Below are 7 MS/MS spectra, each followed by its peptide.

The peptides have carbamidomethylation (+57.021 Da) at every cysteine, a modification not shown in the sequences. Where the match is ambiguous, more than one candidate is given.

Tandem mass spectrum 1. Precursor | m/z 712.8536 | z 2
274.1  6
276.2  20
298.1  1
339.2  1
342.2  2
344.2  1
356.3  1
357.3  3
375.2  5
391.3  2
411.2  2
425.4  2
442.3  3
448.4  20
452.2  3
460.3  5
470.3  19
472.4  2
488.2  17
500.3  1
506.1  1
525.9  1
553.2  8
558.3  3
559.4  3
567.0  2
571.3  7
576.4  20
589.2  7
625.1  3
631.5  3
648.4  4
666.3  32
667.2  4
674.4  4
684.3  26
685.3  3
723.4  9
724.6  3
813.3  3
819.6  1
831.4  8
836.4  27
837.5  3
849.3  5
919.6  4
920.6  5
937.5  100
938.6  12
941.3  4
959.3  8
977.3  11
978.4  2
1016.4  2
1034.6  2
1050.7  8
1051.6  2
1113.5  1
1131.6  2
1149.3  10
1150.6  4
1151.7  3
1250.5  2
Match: TGDTITIFQGDTR (99%)
Modified residues: none
Precursor neutral mass: 1423.693 Da
Ions assigned:
mz,ion
274.1,b3
276.2,y2
357.3,b4-H2O
375.2,b4
391.3,y3
448.4,y4
470.3,b5-H2O
488.2,b5
558.3,y5-H2O
571.3,b6-H2O
576.4,y5
589.2,b6
674.4,a7
684.3,b7-H2O
685.3,b7-H2O isotope
723.4,y6
724.6,y6 isotope
831.4,b8-H2O
836.4,y7
837.5,y7 isotope
849.3,b8
919.6,y8-H2O
937.5,y8
938.6,y8 isotope
977.3,b9
978.4,b9 isotope
1034.6,b10
1050.7,y9
1051.6,y9 isotope
1131.6,b11-H2O
1149.3,b11
1250.5,b12

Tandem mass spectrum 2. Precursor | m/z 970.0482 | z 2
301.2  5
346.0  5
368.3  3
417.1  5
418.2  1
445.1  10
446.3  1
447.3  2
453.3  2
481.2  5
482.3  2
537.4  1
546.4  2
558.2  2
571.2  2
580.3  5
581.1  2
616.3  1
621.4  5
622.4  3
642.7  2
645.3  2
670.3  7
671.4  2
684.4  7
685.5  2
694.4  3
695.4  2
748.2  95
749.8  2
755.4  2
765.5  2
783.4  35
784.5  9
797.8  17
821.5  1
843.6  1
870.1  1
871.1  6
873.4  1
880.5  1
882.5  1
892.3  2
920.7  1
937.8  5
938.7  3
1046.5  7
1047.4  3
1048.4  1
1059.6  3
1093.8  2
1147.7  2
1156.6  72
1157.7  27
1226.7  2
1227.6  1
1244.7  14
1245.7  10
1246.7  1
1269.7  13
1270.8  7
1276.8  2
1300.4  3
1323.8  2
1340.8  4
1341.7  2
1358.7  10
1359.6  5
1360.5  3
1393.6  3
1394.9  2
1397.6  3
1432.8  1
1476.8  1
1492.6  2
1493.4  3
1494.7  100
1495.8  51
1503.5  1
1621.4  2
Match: VVFVPGALPGEEVVVQATK (99%)
Modified residues: none
Precursor neutral mass: 1938.082 Da
Ions assigned:
mz,ion
301.2,y3-H2O
445.1,b4
446.3,b4 isotope
546.4,y5
645.3,y6
670.3,b7
671.4,b7 isotope
748.2,y15(2+)
755.4,a8
765.5,b8-H2O
783.4,b8
784.5,b8 isotope
797.8,y16(2+)
871.1,y17(2+)
873.4,y8
880.5,b9
1059.6,y10
1156.6,y11
1157.7,y11 isotope
1269.7,y12
1270.8,y12 isotope
1323.8,y13-NH3
1340.8,y13
1341.7,y13 isotope
1393.6,b14
1397.6,y14
1494.7,y15
1495.8,y15 isotope

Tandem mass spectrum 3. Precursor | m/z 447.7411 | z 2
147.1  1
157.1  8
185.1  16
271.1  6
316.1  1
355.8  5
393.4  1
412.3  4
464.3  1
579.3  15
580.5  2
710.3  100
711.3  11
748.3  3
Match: ALMDAFVK (99%)
Modified residues: none
Precursor neutral mass: 893.468 Da
Ions assigned:
mz,ion
147.1,y1
157.1,a2
185.1,b2
316.1,b3
355.8,y6(2+)
412.3,y7(2+)
579.3,y5
580.5,y5 isotope
710.3,y6
711.3,y6 isotope
748.3,b7

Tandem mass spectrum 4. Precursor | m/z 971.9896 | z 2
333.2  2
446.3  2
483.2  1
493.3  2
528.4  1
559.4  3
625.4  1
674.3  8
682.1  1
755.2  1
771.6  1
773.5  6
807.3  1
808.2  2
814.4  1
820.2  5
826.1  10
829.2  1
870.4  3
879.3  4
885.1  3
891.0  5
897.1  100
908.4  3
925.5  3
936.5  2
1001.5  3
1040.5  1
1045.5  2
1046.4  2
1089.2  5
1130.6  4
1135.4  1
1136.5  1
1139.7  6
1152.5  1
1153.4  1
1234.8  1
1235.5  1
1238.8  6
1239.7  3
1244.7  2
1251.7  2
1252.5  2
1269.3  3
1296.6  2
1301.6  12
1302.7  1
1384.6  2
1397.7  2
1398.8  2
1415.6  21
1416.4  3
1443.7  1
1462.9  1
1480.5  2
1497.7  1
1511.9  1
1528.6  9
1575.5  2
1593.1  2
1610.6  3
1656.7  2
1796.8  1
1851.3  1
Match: GQTQINGNEDIVDLLGEK (99%)
Modified residues: none
Precursor neutral mass: 1941.965 Da
Ions assigned:
mz,ion
333.2,y3
446.3,y4
559.4,y5
674.3,y6
773.5,y7
870.4,y16-H2O(2+)
879.3,y16(2+)
925.5,b9-NH3
1001.5,y9
1130.6,y10
1244.7,y11
1252.5,b12-NH3
1301.6,y12
1302.7,y12 isotope
1384.6,b13
1398.8,y13-NH3
1415.6,y13
1497.7,b14
1528.6,y14
1610.6,b15
1656.7,y15
1796.8,b17

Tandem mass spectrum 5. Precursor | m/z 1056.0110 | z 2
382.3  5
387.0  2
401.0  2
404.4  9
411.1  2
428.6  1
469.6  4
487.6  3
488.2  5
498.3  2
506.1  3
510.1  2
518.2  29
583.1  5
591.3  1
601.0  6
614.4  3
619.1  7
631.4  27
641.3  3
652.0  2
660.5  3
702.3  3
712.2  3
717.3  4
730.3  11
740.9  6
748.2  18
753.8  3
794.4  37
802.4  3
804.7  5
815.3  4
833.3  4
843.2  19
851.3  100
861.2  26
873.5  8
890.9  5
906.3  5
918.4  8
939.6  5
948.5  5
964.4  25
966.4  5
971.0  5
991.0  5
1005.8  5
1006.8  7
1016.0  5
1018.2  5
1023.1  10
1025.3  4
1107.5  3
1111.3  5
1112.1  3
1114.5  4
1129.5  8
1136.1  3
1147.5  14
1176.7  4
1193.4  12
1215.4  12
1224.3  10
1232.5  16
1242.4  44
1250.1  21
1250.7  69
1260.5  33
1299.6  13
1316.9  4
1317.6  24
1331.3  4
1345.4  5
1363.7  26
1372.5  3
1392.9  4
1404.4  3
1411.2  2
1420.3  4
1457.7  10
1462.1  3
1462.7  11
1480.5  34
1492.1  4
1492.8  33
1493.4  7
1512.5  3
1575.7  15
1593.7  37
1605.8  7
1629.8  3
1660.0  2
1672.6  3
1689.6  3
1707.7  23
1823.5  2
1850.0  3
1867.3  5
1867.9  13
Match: SMESAIEIGQTLGYINCPK (99%)
Modified residues: only the fixed ones
Precursor neutral mass: 2110.007 Da
Ions assigned:
mz,ion
404.4,y3
488.2,b5-H2O
506.1,b5
518.2,y4
591.3,a6
601.0,b6-H2O
619.1,b6
631.4,y5
730.3,b7-H2O
748.2,b7
794.4,y6
843.2,b8-H2O
851.3,y7
861.2,b8
873.5,y16-H2O(2+)
918.4,b9
964.4,y8
1129.5,b11-H2O
1147.5,b11
1193.4,y10
1232.5,y11-H2O or a12
1242.4,b12-H2O
1250.7,y11
1260.5,b12
1299.6,b13-H2O
1317.6,b13
1363.7,y12
1462.7,b14-H2O
1480.5,b14
1492.8,y13
1575.7,b15-H2O
1593.7,b15
1605.8,y14
1689.6,b16-H2O
1707.7,b16
1867.9,b17

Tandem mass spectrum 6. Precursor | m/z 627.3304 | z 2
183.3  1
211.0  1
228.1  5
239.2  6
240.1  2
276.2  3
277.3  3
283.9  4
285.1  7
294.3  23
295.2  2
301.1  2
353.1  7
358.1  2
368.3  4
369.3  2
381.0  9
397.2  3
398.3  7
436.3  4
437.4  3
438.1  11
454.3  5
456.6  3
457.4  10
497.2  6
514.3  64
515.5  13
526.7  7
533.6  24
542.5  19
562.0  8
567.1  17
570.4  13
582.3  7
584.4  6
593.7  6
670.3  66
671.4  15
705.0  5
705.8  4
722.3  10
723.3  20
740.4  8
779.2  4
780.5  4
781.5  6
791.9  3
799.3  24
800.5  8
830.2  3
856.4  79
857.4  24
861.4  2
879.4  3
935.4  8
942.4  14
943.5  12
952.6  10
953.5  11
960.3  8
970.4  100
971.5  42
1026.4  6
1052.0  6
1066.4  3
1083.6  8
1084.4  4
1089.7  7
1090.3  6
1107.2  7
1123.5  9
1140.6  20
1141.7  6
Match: LGINGEGVGYFK (99%)
Modified residues: none
Precursor neutral mass: 1252.646 Da
Ions assigned:
mz,ion
276.2,y2-H2O
294.3,y2
398.3,b4
457.4,y3
497.2,y4-NH3
514.3,y4
515.5,y4 isotope
542.5,y10(2+)
584.4,b6
670.3,y6
671.4,y6 isotope
722.3,b8-H2O
723.3,b8-NH3
740.4,b8
780.5,b9-NH3
781.5,y7-H2O
799.3,y7
800.5,y7 isotope
856.4,y8
857.4,y8 isotope
942.4,b10-H2O
953.5,y9-NH3
970.4,y9
971.5,y9 isotope
1083.6,y10
1084.4,y10 isotope
1089.7,b11-H2O
1123.5,y11-NH3
1140.6,y11
1141.7,y11 isotope

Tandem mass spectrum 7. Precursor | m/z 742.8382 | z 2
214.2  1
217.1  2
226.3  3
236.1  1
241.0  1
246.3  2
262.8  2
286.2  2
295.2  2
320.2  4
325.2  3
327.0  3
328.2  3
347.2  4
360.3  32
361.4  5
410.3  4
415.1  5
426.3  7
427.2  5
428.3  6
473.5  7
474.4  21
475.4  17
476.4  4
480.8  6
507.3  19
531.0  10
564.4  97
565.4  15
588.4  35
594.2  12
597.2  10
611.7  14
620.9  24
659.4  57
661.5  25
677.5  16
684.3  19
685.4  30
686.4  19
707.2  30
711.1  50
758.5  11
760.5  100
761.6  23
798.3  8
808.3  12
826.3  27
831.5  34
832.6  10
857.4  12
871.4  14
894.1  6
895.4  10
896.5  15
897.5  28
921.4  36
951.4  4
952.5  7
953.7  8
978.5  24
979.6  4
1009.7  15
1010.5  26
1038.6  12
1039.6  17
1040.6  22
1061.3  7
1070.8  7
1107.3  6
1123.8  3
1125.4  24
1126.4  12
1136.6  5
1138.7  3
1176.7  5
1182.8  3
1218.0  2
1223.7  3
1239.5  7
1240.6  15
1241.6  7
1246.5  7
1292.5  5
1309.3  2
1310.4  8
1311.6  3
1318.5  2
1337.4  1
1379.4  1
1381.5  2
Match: IMDM[Oxidation]M[Oxidation]APVGFGQR (95%)
Modified residues: oxidation on M4 and oxidation on M5
Precursor neutral mass: 1483.662 Da
Ions assigned:
mz,ion
217.1,a2
286.2,y2-NH3
360.3,y3 or b3
507.3,y4 or b4
564.4,y5
565.4,y5 isotope
620.9,y11(2+)
677.5,y12-H2O(2+)
760.5,y7
761.6,y7 isotope
831.5,y8
832.6,y8 isotope
921.4,b8
978.5,y9 or b9
1125.4,b10 or y10
1240.6,y11
1241.6,y11 isotope
1292.5,b12-H2O

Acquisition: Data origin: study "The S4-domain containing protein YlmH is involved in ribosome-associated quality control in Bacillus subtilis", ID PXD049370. Source organism: Bacillus subtilis subsp. subtilis str. 168. The study looks for new ribosome rescue factors in Bacillus subtilis and identifies YlmH as a ribosome-associated quality control factor. Proteomics of anti-FLAG pull-downs (YlmH-FLAG, other tagged proteins and an untagged control) confirmed that YlmH co-purifies with 50S ribosomal subunit proteins. Cleavage enzyme: trypsin. For these measurements the instrument was Q Exactive Plus. The fragment scans are low resolution (about ±0.5 m/z).